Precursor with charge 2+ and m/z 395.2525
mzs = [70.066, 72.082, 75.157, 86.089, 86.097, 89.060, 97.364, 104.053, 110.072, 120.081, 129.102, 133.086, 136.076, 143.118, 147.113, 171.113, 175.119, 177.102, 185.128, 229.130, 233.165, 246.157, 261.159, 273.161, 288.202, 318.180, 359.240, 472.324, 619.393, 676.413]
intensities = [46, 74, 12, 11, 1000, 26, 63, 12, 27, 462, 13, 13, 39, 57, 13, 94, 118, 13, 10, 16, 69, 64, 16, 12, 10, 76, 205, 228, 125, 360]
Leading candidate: LGFLIAR [very strong]
PTMs: none
Molecular formula: C38H64N10O8
Monoisotopic mass: 788.4909 Da
Precursor mass error: -0.5 ppm
Intensity explained: 88%
Bond coverage: 6 of 6
Source protein: Glycosyltransferase family 29 (Sialyltransferase) (Pden_2774, A1B5R4)
Precursor neutral mass: 788.490 Da
Order taken from the database: none
Annotated peaks: 86.10 [immonium L/I], 120.08 [immonium F], 143.12 [a2], 171.11 [b2], 175.12 [y1], 185.13 [IA internal], 229.13 [y2-NH3], 233.17 [FL-CO internal], 246.16 [y2], 261.16 [FL internal], 318.18 [b3], 359.24 [y3], 472.32 [y4], 619.39 [y5], 676.41 [y6]

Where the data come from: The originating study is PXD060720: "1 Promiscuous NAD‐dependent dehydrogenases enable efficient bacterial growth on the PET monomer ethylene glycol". The sample was prepared from Paracoccus denitrificans SD1. The proteins had been digested by trypsin. Mass spectrometer Orbitrap Exploris 480, fragmentation HCD.